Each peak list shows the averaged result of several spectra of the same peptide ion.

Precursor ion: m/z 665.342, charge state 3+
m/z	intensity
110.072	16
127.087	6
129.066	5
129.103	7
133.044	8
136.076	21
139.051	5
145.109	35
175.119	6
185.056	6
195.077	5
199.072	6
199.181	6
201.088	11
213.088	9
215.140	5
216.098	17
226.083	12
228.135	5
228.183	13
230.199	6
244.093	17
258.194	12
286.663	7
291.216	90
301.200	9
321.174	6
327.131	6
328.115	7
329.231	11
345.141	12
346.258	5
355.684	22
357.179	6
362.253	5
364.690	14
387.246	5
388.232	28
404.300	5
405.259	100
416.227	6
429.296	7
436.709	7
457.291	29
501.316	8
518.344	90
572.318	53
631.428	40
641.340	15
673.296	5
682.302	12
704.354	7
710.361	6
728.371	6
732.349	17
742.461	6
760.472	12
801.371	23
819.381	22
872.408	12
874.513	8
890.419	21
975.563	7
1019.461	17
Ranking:
* [iTRAQ4plex]-IAQDC[Carbamidomethyl]SAETNELLNK[iTRAQ4plex] [confident, 99%]
Mods: an iTRAQ 4-plex tag on the N-terminus, carbamidomethylation on C5 and an iTRAQ 4-plex tag on K15; Chemical formula: C77[13C]6H140N22[15N]2O30S; Explained intensity: 74%; Backbone bonds with an ion: 14 of 14; Order not shown by the fragments: none
Peak assignments: 133.04: imm C(cam), 145.11: cleaved tag, 201.09: internal-AE, 216.10: internal-TN, 228.14: internal-LN, 230.20: a1, 244.09: internal-QD, 258.19: b1, 291.22: y1, 327.13: internal-ETN-H2O, 329.23: b2, 345.14: internal-ETN, 357.18: internal-NEL, 387.25: y2-H2O, 388.23: y2-NH3, 405.26: y2, 429.30: a3, 457.29: b3, 501.32: y3-NH3, 518.34: y3, 572.32: b4, 631.43: y4, 704.35: a5, 732.35: b5, 742.46: y5-H2O, 760.47: y5, 801.37: b6-H2O, 819.38: b6, 872.41: b7-H2O, 874.51: y6, 890.42: b7, 975.56: y7, 1019.46: b8

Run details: The sample was taken from Plasmodium falciparum. Fragmentation type: HCD.